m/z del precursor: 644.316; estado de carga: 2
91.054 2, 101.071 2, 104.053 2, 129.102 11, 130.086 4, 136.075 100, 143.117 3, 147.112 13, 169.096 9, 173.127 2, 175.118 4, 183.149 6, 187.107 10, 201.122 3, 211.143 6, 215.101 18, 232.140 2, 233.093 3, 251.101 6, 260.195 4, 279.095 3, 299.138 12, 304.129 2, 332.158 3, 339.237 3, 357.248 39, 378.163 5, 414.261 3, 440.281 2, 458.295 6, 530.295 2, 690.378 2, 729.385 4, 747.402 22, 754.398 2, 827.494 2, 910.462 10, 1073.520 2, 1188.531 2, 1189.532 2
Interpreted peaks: y1+ 147.11 | y2+ 260.20 | y3+ 357.25 | y4+ 458.30 | y6+ 690.38 | y7+ 747.40 | y8+ 910.46 | y9+ 1073.52 | b2+ 215.10 | b3+ 378.16 | y1-H2O+ 129.10 | y1-NH3+ 130.09 | y3-H2O+ 339.24 | y4-H2O+ 440.28 | y7-H2O+ 729.39 | a2+ 187.11 | int PL-CO 183.15 | int PL 211.14 | int TM 233.09 | int DY-CO 251.10 | int DY 279.10 | imm. M 104.05 | imm. Y 136.08
Best candidate: VDYYGTMTPLK
Match confidence: 0.99
Not ruled out: nothing close
Mods: none; Elemental formula: C59H90N12O18S; Cleavages seen: 8 of 10; From protein: Ribosome-recycling factor (frr, A0A0K2GB51); Position in protein: 44-54; Protein's organism: Nitrospira moscoviensis; Residues whose order the peaks leave open: V1-D2, T6-M7

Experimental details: Sample: Nitrospira moscoviensis. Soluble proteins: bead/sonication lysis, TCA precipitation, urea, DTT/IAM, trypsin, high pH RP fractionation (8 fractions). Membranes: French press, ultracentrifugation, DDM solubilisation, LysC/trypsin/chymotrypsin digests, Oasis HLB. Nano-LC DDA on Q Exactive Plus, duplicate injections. Conditions of this sample: run type: fraction series; strain: M-1; genome: NZ_CP011801.1; material: cells; medium: NOB mineral salts medium with nitrite; setting: membrane bioreactor, steady state; extract: soluble protein fraction, high pH reversed-phase fractionated; fraction: high pH fraction 3. Protease for the digest: trypsin.